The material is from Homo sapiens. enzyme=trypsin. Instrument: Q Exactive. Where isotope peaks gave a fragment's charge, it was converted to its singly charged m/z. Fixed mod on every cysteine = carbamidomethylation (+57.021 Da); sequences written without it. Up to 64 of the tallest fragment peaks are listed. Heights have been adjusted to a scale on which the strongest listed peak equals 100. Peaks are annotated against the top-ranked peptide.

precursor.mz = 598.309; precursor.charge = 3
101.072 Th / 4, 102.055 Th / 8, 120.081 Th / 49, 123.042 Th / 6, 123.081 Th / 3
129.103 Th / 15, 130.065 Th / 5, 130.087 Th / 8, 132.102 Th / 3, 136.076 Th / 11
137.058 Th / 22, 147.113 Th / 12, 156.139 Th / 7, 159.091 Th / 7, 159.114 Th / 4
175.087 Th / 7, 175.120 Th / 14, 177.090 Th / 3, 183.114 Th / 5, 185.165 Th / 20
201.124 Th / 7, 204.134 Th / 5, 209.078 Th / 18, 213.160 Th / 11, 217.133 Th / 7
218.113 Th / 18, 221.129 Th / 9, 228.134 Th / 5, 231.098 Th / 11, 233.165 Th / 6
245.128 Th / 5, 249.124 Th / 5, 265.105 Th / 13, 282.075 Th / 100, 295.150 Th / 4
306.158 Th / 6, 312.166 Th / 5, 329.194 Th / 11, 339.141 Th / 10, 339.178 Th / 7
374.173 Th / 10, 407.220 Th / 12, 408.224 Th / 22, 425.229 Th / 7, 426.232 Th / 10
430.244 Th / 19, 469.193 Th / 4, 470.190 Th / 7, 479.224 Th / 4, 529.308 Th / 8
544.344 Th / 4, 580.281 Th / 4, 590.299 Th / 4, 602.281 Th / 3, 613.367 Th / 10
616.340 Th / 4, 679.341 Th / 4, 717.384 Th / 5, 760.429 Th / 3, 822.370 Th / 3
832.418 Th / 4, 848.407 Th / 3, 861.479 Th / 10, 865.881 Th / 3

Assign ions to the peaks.
175.12	y1 +R
329.19	y3 +PG
430.24	y4 +T
529.31	y5 +V
616.34	y6 +S
717.38	y7 +T
832.42	y8 +D
213.16	b2 +VL
848.41	b7
312.17	y3-NH3
185.17	a2
374.17	int(PFE)
602.28	int(PFELD)
102.06	imm(E)
120.08	imm(F)

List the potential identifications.
- VLFDPFELDTSVTPGR [high]

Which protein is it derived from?
Periodic tryptophan protein 2 homolog (PWP2, Q15269), residues 734 to 749.

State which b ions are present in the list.
b2 and b7.